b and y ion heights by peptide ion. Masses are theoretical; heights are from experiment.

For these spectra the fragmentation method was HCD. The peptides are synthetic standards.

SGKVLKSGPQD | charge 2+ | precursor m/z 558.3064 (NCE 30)
145.061 4 b2+
273.156 38 b3+
359.156 15 y3+
372.224 82 b4+
416.178 10 y4+
485.308 39 b5+
486.280 26 y9++
491.788 26 b10++
503.210 18 y5+
514.790 16 y10++
613.403 10 b6+
631.305 34 y6+
744.389 100 y7+
757.457 6 b8+
843.457 86 y8+

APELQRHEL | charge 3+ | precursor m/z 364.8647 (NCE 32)
132.102 25 y1+
169.097 8 b2+
261.145 5 y2+
341.685 17 y5++
398.227 19 y6++
462.749 39 y7++
511.275 22 y8++
554.305 30 y4+
682.363 100 y5+
795.447 85 y6+
924.490 69 y7+

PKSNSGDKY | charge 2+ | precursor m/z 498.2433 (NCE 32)
182.081 23 y1+
226.155 48 b2+
310.176 24 y2+
313.187 6 b3+
407.706 15 b8++
425.203 4 y3+
427.230 3 b4+
449.717 25 y8++
482.225 4 y4+
514.262 4 b5+
569.257 13 y5+
683.299 10 y6+
686.310 46 b7+
770.332 100 y7+
814.405 11 b8+
898.427 41 y8+

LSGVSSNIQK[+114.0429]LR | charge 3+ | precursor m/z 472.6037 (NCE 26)
175.119 27 y1+
201.123 61 b2+
288.203 25 y2+
329.703 6 y4++
357.213 5 b4+
386.245 7 y5++
486.783 7 y7++
530.299 37 y8++
530.341 33 y3+
579.833 16 y9++
608.344 71 y10++
645.320 23 b7+
651.860 100 y11++
658.399 95 y4+
771.484 19 y5+
885.526 13 y6+
972.559 15 y7+
1059.591 24 y8+

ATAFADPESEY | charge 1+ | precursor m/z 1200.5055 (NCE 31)
173.092 6 b2+
182.081 9 y1+
244.129 10 b3+
391.198 16 b4+
398.156 13 y3+
462.235 7 b5+
527.198 2 y4+
577.262 13 b6+
624.251 100 y5+
739.278 8 y6+
803.357 4 b8+
890.389 4 b9+
1019.432 2 b10+

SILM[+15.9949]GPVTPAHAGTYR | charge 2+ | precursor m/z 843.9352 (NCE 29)
175.119 5 y1+
201.123 27 b2+
314.207 35 b3+
338.182 5 y2+
436.722 5 y8++
439.230 3 y3+
461.243 10 b4+
487.246 5 y9++
496.251 15 y4+
518.264 9 b5+
567.289 16 y5+
585.307 14 y11++
613.817 23 y12++
615.317 2 b6+
687.335 29 y13++
704.347 12 y6+
743.877 31 y14++
775.385 3 y7+
800.419 2 y15++
815.433 3 b8+
872.437 100 y8+
973.485 40 y9+
983.523 2 b10+
1072.553 5 y10+
1120.582 3 b11+
1169.606 43 y11+
1226.628 65 y12+
1373.663 10 y13+
1486.747 2 y14+

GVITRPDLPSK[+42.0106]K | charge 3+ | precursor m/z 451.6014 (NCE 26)
147.113 3 y1+
157.097 8 b2+
251.155 4 y4++
317.218 2 y2+
404.250 2 y3+
491.788 3 y8++
501.303 9 y4+
542.311 36 y9++
598.854 100 y10++
614.387 5 y5+
739.410 2 b7+
826.467 2 y7+
852.494 1 b8+

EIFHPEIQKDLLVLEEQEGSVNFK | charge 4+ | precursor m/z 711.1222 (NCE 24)
147.113 7 y1+
243.134 12 b2+
294.181 9 y2+
408.224 19 y3+
454.727 12 y8++
507.293 12 y4+
519.249 5 y9++
527.261 7 b4+
559.319 5 b14+++
594.325 14 y5+
602.333 9 b15+++
619.314 2 b10++
645.347 7 b16+++
651.346 100 y6+
675.856 7 b11++
731.048 7 b18+++
732.398 23 b12++
780.389 60 y7+
781.932 63 b13++
838.475 44 b14++
866.441 7 b7+
902.996 37 b15++
908.447 21 y8+
967.517 19 b16++
994.499 9 b8+
1031.546 14 b17++
1037.490 9 y9+
1166.532 5 y10+

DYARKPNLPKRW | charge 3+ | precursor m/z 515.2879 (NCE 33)
205.097 2 y1+
279.098 16 b2+
293.677 33 y4++
350.135 2 b3+
350.219 6 y5++
361.198 4 y2+
366.195 2 b6++
423.217 6 b7++
455.767 11 y7++
479.759 12 b8++
489.293 12 y3+
506.236 5 b4+
519.814 4 y8++
586.346 100 y4+
597.865 5 y9++
633.383 41 y10++
634.331 7 b5+
699.430 7 y5+
714.915 2 y11++
813.473 4 y6+
845.426 4 b7+
910.526 2 y7+
958.510 2 b8+

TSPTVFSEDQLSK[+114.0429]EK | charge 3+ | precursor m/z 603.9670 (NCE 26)
147.113 3 y1+
189.087 30 b2+
276.155 4 y2+
303.166 2 y4++
359.708 5 y5++
423.738 2 y6++
481.251 3 y7++
486.256 3 b5+
518.293 10 y3+
589.288 4 y9++
605.325 54 y4+
633.324 3 b6+
662.823 10 y10++
712.357 7 y11++
718.409 23 y5+
762.881 5 y12++
767.873 3 b13++
811.407 100 y13++
846.468 5 y6+
854.923 4 y14++
961.495 6 y7+
1090.537 3 y8+
1092.484 2 b10+
1177.570 6 y9+
1324.638 5 y10+
1423.706 1 y11+

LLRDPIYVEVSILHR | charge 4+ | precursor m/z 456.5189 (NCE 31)
175.119 22 y1+
213.135 4 y3++
227.175 5 b2+
249.655 30 b4++
269.677 3 y4++
298.182 30 b5++
312.178 28 y2+
313.193 12 y5++
318.191 1 y8+++
354.724 5 b6++
362.727 15 y6++
372.545 4 y9+++
383.277 7 b3+
425.262 49 y3+
427.248 21 y7++
436.255 5 b7++
476.782 26 y8++
485.790 2 b8++
498.303 41 b4+
538.346 24 y4+
550.311 4 b9++
558.314 22 y9++
595.356 83 b5+
625.378 100 y5+
643.361 1 b11++
663.382 1 y11++
708.440 62 b6+
724.446 59 y6+
853.489 75 y7+
855.489 7 y14++
871.504 18 b7+
952.557 8 y8+
970.572 2 b8+
1099.615 2 b9+
1115.621 2 y9+